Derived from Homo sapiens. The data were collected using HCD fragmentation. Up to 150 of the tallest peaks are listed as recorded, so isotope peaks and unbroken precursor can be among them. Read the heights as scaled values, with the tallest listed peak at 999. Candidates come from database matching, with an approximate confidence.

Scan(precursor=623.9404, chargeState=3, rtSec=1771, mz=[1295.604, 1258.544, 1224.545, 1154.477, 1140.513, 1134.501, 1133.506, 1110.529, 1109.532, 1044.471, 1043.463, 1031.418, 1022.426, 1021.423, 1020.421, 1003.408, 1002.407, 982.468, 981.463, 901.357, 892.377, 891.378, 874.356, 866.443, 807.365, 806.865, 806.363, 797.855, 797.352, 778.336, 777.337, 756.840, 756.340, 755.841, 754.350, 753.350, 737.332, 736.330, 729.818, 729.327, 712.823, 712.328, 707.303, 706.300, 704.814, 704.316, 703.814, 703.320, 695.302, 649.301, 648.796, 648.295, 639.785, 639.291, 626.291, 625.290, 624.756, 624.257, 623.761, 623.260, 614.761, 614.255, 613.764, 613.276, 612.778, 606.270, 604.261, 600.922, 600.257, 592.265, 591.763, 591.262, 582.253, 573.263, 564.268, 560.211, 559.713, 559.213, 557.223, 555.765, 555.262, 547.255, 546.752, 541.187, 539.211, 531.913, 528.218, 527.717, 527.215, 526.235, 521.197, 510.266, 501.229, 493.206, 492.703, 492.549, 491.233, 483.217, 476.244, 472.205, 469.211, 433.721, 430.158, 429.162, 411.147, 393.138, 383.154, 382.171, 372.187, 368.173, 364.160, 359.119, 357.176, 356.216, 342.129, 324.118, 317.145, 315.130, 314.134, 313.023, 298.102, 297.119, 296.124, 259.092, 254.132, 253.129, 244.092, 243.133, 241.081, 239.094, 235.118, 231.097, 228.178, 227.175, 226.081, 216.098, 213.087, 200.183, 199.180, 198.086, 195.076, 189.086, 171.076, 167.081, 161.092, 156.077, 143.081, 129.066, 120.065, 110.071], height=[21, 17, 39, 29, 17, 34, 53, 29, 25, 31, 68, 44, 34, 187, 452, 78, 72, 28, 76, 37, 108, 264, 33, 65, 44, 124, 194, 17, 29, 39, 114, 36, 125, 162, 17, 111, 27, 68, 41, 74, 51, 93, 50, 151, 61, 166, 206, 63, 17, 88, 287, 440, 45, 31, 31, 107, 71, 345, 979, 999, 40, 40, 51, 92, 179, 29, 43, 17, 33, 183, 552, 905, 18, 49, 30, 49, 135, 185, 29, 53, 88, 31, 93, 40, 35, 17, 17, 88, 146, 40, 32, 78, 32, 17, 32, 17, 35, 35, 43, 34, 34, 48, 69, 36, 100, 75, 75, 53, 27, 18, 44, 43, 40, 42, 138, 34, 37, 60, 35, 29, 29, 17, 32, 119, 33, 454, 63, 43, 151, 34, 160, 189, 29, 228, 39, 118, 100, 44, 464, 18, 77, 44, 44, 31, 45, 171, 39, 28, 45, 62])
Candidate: EETSQADQDIQDKEPH
Confidence in the match: 99%
Also possible: none close
Monoisotopic mass: 1868.8024 Da; Mass error: -1.6 ppm; Intensity explained: 36%; Protein match: Ephexin-1 (NGEF, Q8N5V2); Precursor neutral mass: 1868.799 Da
Ions assigned:
- 110.07: immonium H
- 156.08: y1
- 231.10: a2
- 235.12: y2-H2O
- 241.08: b2-H2O
- 253.13: y2
- 254.13: y2 iso1
- 259.09: b2
- 315.13: int QAD
- 317.15: int TSQ
- 342.13: b3-H2O
- 357.18: int QDI
- 359.12: int DQD
- 364.16: y3-H2O
- 368.17: y6-H2O++
- 372.19: int QDK
- 382.17: y3
- 429.16: b4-H2O
- 430.16: int ADQD
- 433.72: y7++
- 472.21: int DQDI
- 491.23: y8++
- 501.23: int QDKE
- 510.27: y4
- 546.75: y9-NH3++
- 547.26: y9-NH3++ iso1
- 555.26: y9++
- 555.77: y9++ iso1
- 557.22: b5-H2O
- 604.26: y10-NH3++
- 612.78: y10++
- 613.28: y10++ iso1
- 639.29: y11-H2O++
- 639.79: y11-NH3++
- 648.30: y11++
- 648.80: y11++ iso1
- 649.30: y11++ iso2
- 703.32: y12-H2O++
- 703.81: y12-NH3++
- 704.32: y12-NH3++ iso1
- 704.81: y12-NH3++ iso2
- 712.33: y12++
- 712.82: y12++ iso1
- 736.33: y6-NH3
- 737.33: y6-NH3 iso1
- 753.35: y6
- 754.35: y6 iso1
- 755.84: y13++
- 756.34: y13++ iso1
- 756.84: y13++ iso2
- 797.35: y14-H2O++
- 797.86: y14-H2O++ iso1
- 806.36: y14++
- 806.87: y14++ iso1
- 807.37: y14++ iso2
- 866.44: y7
- 981.46: y8
- 982.47: y8 iso1
- 1224.55: y10